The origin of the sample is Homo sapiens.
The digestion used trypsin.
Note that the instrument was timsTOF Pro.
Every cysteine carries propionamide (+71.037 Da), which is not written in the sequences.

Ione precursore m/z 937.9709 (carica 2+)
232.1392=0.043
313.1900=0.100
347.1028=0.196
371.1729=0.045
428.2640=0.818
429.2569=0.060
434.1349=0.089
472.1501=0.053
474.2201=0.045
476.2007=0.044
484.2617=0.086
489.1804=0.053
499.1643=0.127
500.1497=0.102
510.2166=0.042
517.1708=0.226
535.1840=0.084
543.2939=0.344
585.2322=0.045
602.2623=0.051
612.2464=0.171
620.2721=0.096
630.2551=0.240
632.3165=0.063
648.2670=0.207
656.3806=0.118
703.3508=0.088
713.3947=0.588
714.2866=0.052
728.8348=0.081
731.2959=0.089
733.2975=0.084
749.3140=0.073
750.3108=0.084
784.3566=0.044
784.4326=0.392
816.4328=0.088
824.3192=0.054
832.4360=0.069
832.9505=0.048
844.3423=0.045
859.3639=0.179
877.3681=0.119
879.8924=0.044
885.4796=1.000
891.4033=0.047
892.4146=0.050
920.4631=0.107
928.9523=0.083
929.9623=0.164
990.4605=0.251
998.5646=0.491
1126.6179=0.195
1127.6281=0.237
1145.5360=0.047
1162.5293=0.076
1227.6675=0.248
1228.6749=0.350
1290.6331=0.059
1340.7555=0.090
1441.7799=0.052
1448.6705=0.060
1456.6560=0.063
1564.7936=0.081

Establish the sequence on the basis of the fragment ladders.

The precursor, m/z 937.9709 with charge state 2+, has neutral mass 1873.927 Da.

The y ladder begins at 19.018 (water plus a proton) and is read from the C-terminus:
y2 232.1392: +213.1214 = perhaps G + R, or N + V (order unknown)
y4 428.2640: +196.1248 = perhaps P + V (order unknown)
y5 543.2939: +115.0299 = D
y6 656.3806: +113.0867 = L/I
y7 713.3947: +57.0141 = G
y8 784.4326: +71.0379 = A
y9 885.4796: +101.0470 = T
y10 998.5646: +113.0850 = L/I
y11 1126.6179: +128.0533 = Q
y12 1227.6675: +101.0496 = T
y13 1340.7555: +113.0880 = L/I
MH+ minus the last y ion: 534.18 = a gap of unknown composition

The b series is read from the N-terminus and starts from a proton (1.007):
b 347.1028: +346.0955 = a gap of unknown composition
b 434.1349: +87.0321 = S
b 535.1840: +101.0491 = T
b 648.2670: +113.0830 = L/I
b 749.3140: +101.0470 = T
b 877.3681: +128.0541 = Q
b 990.4605: +113.0924 = L/I
b 1162.5293: +172.0688 = perhaps A + T (order unknown)

From these steps alone: <gap 346.0955>STLTQLTAGLD<gap 196.1248><gap 213.1214>. L is written for L/I.

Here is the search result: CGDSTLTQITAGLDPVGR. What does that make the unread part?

- C[Propionamide]GD: calculated 346.095, observed 346.0955
- PV: calculated 196.121, observed 196.1248
- GR: calculated 213.123, observed 213.1214
Whole peptide: calculated 1873.920 Da, measured 1873.927.

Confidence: near certain, 99%
Fragment assignments:
m/z 232.1392: y2
m/z 347.1028: b3
m/z 428.2640: y4
m/z 434.1349: b4
m/z 517.1708: b5-H2O
m/z 535.1840: b5
m/z 543.2939: y5
m/z 620.2721: a6
m/z 630.2551: b6-H2O
m/z 648.2670: b6
m/z 656.3806: y6
m/z 713.3947: y7
m/z 731.2959: b7-H2O
m/z 749.3140: b7
m/z 784.4326: y8
m/z 859.3639: b8-H2O
m/z 877.3681: b8
m/z 885.4796: y9
m/z 928.9523: precursor-H2O^2+
m/z 990.4605: b9
m/z 998.5646: y10
m/z 1126.6179: y11
m/z 1127.6281: y11 M+1
m/z 1145.5360: b11-NH3
m/z 1162.5293: b11
m/z 1227.6675: y12
m/z 1228.6749: y12 M+1
m/z 1340.7555: y13
m/z 1441.7799: y14